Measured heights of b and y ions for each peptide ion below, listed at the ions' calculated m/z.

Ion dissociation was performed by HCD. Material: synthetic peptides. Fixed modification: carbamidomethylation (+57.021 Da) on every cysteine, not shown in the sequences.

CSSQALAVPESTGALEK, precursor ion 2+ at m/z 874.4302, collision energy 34
931.473 = 999 [y9] | 1101.579 = 274 [y11] | 1030.542 = 257 [y10] |
1214.663 = 147 [y12] | 248.070 = 110 [b2] | 1285.700 = 96 [y13] |
463.161 = 95 [b4] | 705.378 = 94 [y7] | 147.113 = 83 [y1] |
534.198 = 77 [b5] | 335.102 = 65 [b3] | 618.346 = 61 [y6] |
517.298 = 54 [y5] | 460.277 = 46 [y4] | 389.239 = 46 [y3] |
718.319 = 45 [b7] | 647.282 = 39 [b6] | 817.387 = 36 [b8]

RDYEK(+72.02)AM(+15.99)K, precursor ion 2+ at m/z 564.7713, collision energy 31
835.394 = 999 [b6] | 147.113 = 941 [y1] | 564.241 = 857 [b4] |
382.682 = 549 [b5^2] | 764.357 = 545 [b5] | 294.148 = 475 [y2] |
272.135 = 328 [b2] | 418.201 = 277 [b6^2] | 982.430 = 196 [b7] |
365.185 = 195 [y3] | 435.199 = 67 [b3] | 429.207 = 54 [y6^2] |
972.434 = 49 [y7] | 491.719 = 46 [b7^2] | 857.407 = 39 [y6] |
694.344 = 30 [y5]

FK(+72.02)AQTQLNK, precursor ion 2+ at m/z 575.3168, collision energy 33
802.442 = 999 [y7] | 147.113 = 543 [y1] | 348.192 = 383 [b2] |
1002.558 = 337 [y8] | 603.346 = 178 [y5] | 261.156 = 170 [y2] |
419.229 = 155 [b3] | 731.405 = 154 [y6] | 374.240 = 149 [y3] |
547.287 = 106 [b4] | 501.783 = 66 [y8^2] | 502.298 = 59 [y4] |
776.394 = 21 [b6] | 648.335 = 19 [b5]

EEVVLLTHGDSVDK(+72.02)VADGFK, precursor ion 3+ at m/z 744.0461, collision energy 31
259.092 = 999 [b2] | 887.455 = 642 [y16^2] | 537.267 = 530 [y5] |
351.203 = 502 [y3] | 723.847 = 414 [y13^2] | 147.113 = 388 [y1] |
636.335 = 363 [y6] | 774.370 = 341 [y14^2] | 951.478 = 329 [y8] |
830.912 = 329 [y15^2] | 1309.627 = 298 [y12] | 358.161 = 281 [b3] |
936.989 = 272 [y17^2] | 986.523 = 223 [y18^2] | 836.451 = 220 [y7] |
466.230 = 187 [y4] | 1137.579 = 102 [y10] | 457.229 = 95 [b4] |
1446.686 = 77 [y13] | 1050.547 = 70 [y9] | 294.181 = 63 [y2] |
1547.734 = 59 [y14] | 476.243 = 56 [y8^2] | 570.313 = 54 [b5] |
418.729 = 49 [y7^2] | 1252.606 = 37 [y11] | 978.525 = 36 [b9] |
1180.584 = 22 [b11] | 1042.513 = 16 [b19^2] | 940.468 = 15 [b17^2] |
1093.552 = 12 [b10] | 318.671 = 3 [y6^2]